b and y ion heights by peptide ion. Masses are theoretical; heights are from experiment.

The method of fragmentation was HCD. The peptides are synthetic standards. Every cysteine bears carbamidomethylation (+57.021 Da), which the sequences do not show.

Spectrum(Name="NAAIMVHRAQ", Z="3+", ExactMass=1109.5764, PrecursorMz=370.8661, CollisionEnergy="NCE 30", data=[
    (147.0764,11,"y1"),
    (186.0873,13,"b2"),
    (218.1135,5,"y2"),
    (256.1404,48,"y4 2+"),
    (257.1244,2,"b3"),
    (305.6746,32,"y5 2+"),
    (370.2085,4,"b4"),
    (371.1949,77,"y6 2+"),
    (374.2146,36,"y3"),
    (427.7369,27,"y7 2+"),
    (463.2555,12,"y8 2+"),
    (498.7740,4,"y9 2+"),
    (511.2736,100,"y4"),
    (610.3420,73,"y5"),
    (741.3824,65,"y6"),
    (854.4665,4,"y7")
])

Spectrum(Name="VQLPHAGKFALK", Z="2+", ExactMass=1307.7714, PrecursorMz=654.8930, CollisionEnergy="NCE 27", data=[
    (147.1128,11,"y1"),
    (228.1343,94,"b2"),
    (260.1969,6,"y2"),
    (331.2340,4,"y3"),
    (341.2183,30,"b3"),
    (436.2610,19,"y8 2+"),
    (438.2711,1,"b4"),
    (478.3024,4,"y4"),
    (484.7874,57,"y9 2+"),
    (525.2982,3,"b10 2+"),
    (541.3295,43,"y10 2+"),
    (575.3300,4,"b5"),
    (581.8402,7,"b11 2+"),
    (605.3588,8,"y11 2+"),
    (663.4188,10,"y6"),
    (734.4559,13,"y7"),
    (831.4835,2,"b8"),
    (871.5148,11,"y8"),
    (968.5676,100,"y9"),
    (978.5519,2,"b9"),
    (1049.5891,7,"b10"),
    (1081.6517,20,"y10"),
    (1162.6731,10,"b11")
])

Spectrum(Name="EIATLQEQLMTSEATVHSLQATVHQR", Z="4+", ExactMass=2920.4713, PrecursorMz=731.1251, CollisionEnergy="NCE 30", data=[
    (175.1190,4,"y1"),
    (243.1339,24,"b2"),
    (303.1775,2,"y2"),
    (314.1711,4,"b3"),
    (320.6799,2,"y5 2+"),
    (415.2187,9,"b4"),
    (440.2365,11,"y3"),
    (539.3049,2,"y4"),
    (555.2885,4,"y15 3+"),
    (588.8152,18,"y10 2+"),
    (588.9711,9,"y16 3+"),
    (638.3495,11,"y11 2+"),
    (640.3525,9,"y5"),
    (656.3614,4,"b6"),
    (688.8733,11,"y12 2+"),
    (711.3896,11,"y6"),
    (724.3918,29,"y13 2+"),
    (788.9131,20,"y14 2+"),
    (798.7325,2,"y21 3+"),
    (832.4291,56,"y15 2+"),
    (839.4482,13,"y7"),
    (882.9530,100,"y16 2+"),
    (913.4625,11,"b8"),
    (948.4733,73,"y17 2+"),
    (952.5323,7,"y8"),
    (1005.0153,24,"y18 2+"),
    (1026.5466,9,"b9"),
    (1039.5643,20,"y9"),
    (1069.0446,16,"y19 2+"),
    (1133.5659,20,"y20 2+"),
    (1176.6232,13,"y10")
])

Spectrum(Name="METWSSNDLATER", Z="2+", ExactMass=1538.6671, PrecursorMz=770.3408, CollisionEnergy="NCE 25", data=[
    (175.1190,5,"y1"),
    (261.0904,34,"b2"),
    (304.1616,4,"y2"),
    (362.1380,30,"b3"),
    (405.2092,12,"y3"),
    (476.2463,11,"y4"),
    (548.2173,4,"b4"),
    (589.3304,8,"y5"),
    (589.7755,7,"y10 2+"),
    (635.2494,4,"b5"),
    (640.2993,23,"y11 2+"),
    (704.3574,8,"y6"),
    (704.8206,2,"y12 2+"),
    (818.4003,14,"y7"),
    (905.4323,42,"y8"),
    (951.3513,1,"b8"),
    (992.4644,100,"y9"),
    (1135.4724,1,"b10"),
    (1178.5437,38,"y10"),
    (1279.5913,33,"y11")
])

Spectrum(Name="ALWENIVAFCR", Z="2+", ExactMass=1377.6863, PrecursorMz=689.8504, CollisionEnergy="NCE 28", data=[
    (175.1190,11,"y1"),
    (185.1284,13,"b2"),
    (335.1496,14,"y2"),
    (371.2078,14,"b3"),
    (482.2180,21,"y3"),
    (500.2504,12,"b4"),
    (553.2551,74,"y4"),
    (597.7899,28,"y9 2+"),
    (614.2933,13,"b5"),
    (652.3235,100,"y5"),
    (727.3774,12,"b6"),
    (765.4076,55,"y6"),
    (879.4506,75,"y7"),
    (1008.4931,43,"y8"),
    (1194.5724,23,"y9")
])

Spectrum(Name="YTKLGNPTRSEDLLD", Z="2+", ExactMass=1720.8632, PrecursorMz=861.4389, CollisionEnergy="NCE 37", data=[
    (134.0448,4,"y1"),
    (247.1288,13,"y2"),
    (265.1183,19,"b2"),
    (393.2133,5,"b3"),
    (506.2973,35,"b4"),
    (563.3188,8,"b5"),
    (677.3617,8,"b6"),
    (681.8361,25,"b12 2+"),
    (729.3834,6,"y13 2+"),
    (1045.5160,57,"y9"),
    (1159.5590,18,"y10"),
    (1216.5804,100,"y11"),
    (1329.6644,52,"y12"),
    (1362.6648,23,"b12"),
    (1457.7594,9,"y13")
])

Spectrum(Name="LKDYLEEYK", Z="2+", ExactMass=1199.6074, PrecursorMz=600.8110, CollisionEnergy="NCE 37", data=[
    (147.1128,47,"y1"),
    (242.1863,21,"b2"),
    (310.1761,100,"y2"),
    (357.2133,20,"b3"),
    (439.2187,29,"y3"),
    (520.2766,6,"b4"),
    (544.2689,17,"y8 2+"),
    (568.2613,33,"y4"),
    (633.3607,1,"b5"),
    (681.3454,22,"y5"),
    (844.4087,24,"y6"),
    (891.4458,1,"b7"),
    (959.4357,57,"y7"),
    (1087.5306,7,"y8")
])

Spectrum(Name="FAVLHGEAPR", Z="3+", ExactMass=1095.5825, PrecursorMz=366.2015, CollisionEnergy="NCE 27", data=[
    (175.1190,2,"y1"),
    (219.1128,9,"b2"),
    (272.1717,3,"y2"),
    (318.1812,1,"b3"),
    (333.6695,100,"y6 2+"),
    (343.2088,9,"y3"),
    (390.2116,30,"y7 2+"),
    (439.7458,18,"y8 2+"),
    (472.2514,5,"y4"),
    (475.2643,35,"y9 2+"),
    (529.2729,48,"y5"),
    (666.3318,21,"y6"),
    (779.4158,6,"y7")
])

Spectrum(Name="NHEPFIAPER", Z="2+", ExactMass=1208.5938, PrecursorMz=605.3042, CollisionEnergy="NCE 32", data=[
    (175.1190,6,"y1"),
    (252.1091,57,"b2"),
    (381.1517,37,"b3"),
    (401.2143,5,"y3"),
    (415.2320,1,"y7 2+"),
    (472.2514,8,"y4"),
    (548.2827,3,"y9 2+"),
    (585.3355,4,"y5"),
    (732.4039,3,"y6"),
    (829.4567,100,"y7"),
    (958.4993,23,"y8")
])

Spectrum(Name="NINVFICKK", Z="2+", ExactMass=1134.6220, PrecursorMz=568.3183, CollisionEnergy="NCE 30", data=[
    (147.1128,7,"y1"),
    (228.1343,41,"b2"),
    (275.2078,6,"y2"),
    (342.1772,20,"b3"),
    (435.2384,18,"y3"),
    (441.2456,8,"b4"),
    (454.7548,13,"y7 2+"),
    (511.2968,12,"y8 2+"),
    (548.3225,14,"y4"),
    (695.3909,44,"y5"),
    (794.4593,25,"y6"),
    (908.5023,100,"y7")
])

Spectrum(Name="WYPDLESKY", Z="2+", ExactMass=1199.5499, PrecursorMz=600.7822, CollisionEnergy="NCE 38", data=[
    (182.0812,29,"y1"),
    (310.1761,60,"y2"),
    (350.1499,10,"b2"),
    (397.2082,55,"y3"),
    (426.2109,24,"y7 2+"),
    (447.2027,5,"b3"),
    (510.2453,5,"b8 2+"),
    (526.2507,29,"y4"),
    (639.3348,38,"y5"),
    (754.3618,38,"y6"),
    (851.4146,100,"y7"),
    (1014.4778,10,"y8")
])

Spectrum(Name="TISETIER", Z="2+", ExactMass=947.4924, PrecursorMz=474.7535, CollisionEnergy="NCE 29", data=[
    (175.1190,3,"y1"),
    (215.1390,14,"b2"),
    (302.1711,1,"b3"),
    (304.1616,1,"y2"),
    (417.2456,2,"y3"),
    (518.2933,9,"y4"),
    (647.3359,6,"y5"),
    (734.3679,100,"y6"),
    (847.4520,1,"y7")
])

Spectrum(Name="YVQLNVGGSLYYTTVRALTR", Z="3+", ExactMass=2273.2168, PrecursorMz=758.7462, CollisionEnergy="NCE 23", data=[
    (263.1390,14,"b2"),
    (391.1976,28,"b3"),
    (504.2816,10,"b4"),
    (618.3246,7,"b5"),
    (717.3930,17,"b6"),
    (750.9121,14,"y13 2+"),
    (779.4229,100,"y14 2+"),
    (828.9570,28,"y15 2+"),
    (885.9785,52,"y16 2+"),
    (942.5205,41,"y17 2+"),
    (1006.5498,38,"y18 2+")
])